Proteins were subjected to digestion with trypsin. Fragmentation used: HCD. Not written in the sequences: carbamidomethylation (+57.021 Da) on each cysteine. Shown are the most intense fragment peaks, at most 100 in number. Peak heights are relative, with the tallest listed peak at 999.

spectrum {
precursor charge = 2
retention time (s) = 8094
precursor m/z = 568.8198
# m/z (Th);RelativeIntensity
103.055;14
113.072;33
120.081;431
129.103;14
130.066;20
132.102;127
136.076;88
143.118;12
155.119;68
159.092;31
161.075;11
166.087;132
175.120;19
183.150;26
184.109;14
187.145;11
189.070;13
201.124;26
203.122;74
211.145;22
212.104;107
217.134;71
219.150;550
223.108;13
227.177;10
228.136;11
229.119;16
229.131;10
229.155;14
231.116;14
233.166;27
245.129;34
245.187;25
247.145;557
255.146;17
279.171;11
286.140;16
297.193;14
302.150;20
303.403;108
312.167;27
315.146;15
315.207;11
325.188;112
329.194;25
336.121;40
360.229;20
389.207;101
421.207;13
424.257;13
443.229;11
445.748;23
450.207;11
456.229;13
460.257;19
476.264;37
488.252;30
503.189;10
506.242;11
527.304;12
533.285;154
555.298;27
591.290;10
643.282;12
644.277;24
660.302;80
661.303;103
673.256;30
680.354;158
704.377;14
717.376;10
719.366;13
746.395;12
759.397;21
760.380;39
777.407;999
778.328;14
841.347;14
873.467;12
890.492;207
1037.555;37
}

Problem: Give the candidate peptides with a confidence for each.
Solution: VFLPFGFGPR
Est. probability: 0.99

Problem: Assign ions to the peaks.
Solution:
- 175.120: y_1
- 329.194: y_3
- 476.264: y_4
- 533.285: y_5
- 680.354: y_6
- 777.407: y_7
- 389.207: y_7++
- 890.492: y_8
- 445.748: y_8++
- 1037.555: y_9
- 247.145: b_2
- 360.229: b_3
- 255.146: y_2-NH3
- 312.167: y_3-NH3
- 760.380: y_7-NH3
- 873.467: y_8-NH3
- 219.150: a_2
- 183.150: int. LP-CO
- 211.145: int. LP
- 217.134: int. PF-CO
- 245.129: int. PF
- 302.150: int. PFG
- 506.242: int. PFGFG
- 120.081: imm F

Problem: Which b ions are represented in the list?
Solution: b2 and b3.

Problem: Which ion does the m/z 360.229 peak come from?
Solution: Ion b_3 is the peak at m/z 360.229: the first 3 residues (VFL), charge 1+.

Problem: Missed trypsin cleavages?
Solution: The peptide contains none.

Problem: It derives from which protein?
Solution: Probable cytochrome P450 12a5, mitochondrial (Cyp12a5, Q9VE01), residues 471 to 480; it is shared, with other genes numbering 1.